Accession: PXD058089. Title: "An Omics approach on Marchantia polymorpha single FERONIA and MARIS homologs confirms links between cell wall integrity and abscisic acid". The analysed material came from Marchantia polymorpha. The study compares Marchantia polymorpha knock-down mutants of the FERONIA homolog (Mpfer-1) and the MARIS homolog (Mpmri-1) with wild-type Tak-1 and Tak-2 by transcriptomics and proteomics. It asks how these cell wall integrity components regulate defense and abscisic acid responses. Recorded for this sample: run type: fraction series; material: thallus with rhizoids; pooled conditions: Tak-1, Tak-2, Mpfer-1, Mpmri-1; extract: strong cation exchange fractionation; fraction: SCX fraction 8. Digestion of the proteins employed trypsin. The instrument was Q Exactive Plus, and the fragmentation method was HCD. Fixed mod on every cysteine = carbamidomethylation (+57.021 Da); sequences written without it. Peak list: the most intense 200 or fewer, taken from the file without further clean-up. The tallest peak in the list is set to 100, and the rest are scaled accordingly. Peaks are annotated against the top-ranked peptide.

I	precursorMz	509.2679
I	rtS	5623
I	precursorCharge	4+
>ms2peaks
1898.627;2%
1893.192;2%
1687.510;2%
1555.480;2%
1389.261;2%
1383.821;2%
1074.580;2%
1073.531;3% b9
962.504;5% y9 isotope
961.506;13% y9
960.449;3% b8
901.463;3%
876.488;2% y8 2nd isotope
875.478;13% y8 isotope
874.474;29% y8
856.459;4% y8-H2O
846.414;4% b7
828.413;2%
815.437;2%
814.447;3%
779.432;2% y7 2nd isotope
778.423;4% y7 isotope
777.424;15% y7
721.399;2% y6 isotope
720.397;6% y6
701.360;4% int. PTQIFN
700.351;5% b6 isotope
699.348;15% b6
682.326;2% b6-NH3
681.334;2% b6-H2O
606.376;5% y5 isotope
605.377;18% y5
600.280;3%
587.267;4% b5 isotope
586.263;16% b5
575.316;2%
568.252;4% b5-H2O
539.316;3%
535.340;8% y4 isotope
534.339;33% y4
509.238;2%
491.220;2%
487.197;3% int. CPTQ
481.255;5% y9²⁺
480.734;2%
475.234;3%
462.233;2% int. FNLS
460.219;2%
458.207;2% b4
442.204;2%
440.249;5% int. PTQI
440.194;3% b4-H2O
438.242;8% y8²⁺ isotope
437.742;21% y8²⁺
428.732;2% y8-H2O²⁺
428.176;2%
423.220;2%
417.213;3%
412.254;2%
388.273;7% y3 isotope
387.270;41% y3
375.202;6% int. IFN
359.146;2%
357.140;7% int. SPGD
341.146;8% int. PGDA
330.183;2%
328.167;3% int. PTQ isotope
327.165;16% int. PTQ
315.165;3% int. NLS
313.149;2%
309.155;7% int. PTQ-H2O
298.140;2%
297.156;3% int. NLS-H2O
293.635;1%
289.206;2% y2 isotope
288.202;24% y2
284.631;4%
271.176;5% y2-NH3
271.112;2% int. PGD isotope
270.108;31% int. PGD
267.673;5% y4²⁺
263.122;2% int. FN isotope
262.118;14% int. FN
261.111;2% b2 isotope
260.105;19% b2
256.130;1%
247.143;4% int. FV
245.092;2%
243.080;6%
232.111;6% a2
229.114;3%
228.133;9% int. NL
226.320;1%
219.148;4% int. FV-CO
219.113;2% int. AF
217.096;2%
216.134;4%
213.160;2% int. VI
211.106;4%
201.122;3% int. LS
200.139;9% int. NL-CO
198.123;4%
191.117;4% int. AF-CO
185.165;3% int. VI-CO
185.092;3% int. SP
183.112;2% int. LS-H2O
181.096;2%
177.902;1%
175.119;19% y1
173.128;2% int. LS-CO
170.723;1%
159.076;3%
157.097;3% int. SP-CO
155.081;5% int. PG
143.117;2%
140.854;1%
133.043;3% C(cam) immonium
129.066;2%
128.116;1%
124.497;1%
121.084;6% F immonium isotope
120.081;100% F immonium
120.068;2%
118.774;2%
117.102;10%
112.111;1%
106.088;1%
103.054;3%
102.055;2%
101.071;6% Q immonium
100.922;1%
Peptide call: VCPTQIFNLSPGDAFVIR 99%
Mods: only the fixed ones
Calculated mass: 2033.0404 Da
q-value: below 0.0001
Precursor neutral mass: 2033.042 Da